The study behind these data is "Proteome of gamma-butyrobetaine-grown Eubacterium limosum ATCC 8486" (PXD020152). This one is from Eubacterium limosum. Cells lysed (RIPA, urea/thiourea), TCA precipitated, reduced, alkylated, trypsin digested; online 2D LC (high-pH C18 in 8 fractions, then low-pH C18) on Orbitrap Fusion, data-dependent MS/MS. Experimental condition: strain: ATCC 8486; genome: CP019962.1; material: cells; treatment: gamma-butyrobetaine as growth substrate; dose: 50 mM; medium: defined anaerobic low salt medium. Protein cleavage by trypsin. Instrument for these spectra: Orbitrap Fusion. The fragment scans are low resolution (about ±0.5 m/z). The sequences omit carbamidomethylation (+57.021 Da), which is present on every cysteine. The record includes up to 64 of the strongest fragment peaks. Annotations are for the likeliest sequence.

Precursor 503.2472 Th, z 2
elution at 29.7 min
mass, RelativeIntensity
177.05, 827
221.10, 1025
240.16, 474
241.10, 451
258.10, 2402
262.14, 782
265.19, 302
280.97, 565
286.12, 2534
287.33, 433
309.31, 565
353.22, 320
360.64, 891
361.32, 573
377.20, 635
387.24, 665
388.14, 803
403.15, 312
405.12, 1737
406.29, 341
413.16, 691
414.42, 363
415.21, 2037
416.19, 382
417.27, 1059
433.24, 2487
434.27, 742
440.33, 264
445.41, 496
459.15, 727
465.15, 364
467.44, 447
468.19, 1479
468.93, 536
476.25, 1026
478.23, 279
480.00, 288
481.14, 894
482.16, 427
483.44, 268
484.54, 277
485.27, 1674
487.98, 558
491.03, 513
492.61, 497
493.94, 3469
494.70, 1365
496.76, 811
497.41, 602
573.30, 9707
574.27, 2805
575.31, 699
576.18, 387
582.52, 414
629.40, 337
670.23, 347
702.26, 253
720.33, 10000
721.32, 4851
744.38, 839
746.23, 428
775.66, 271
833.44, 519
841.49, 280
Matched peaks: 720.33 [y6], 573.30 [y5], 721.32 [y6 isotope], 493.94 [precursor-H2O²⁺], 574.27 [y5 isotope], 286.12 [b3], 433.24 [b4], 258.10 [a3], 415.21 [b4-H2O], 417.27 [y7²⁺], 476.25 [y4], 360.64 [y6²⁺], 744.38 [b7], 262.14 [y2], 434.27 [b4 isotope], 377.20 [y3], 833.44 [y7], 629.40 [b6], 702.26 [y6-H2O]
Suggested sequence: N[Deamidated]GIFPVDDK
Assignment confidence: 98%
Other candidates: nothing close
Precursor mass error: -1.6 ppm
Explained intensity: 64%
Neutral mass: 1004.480 Da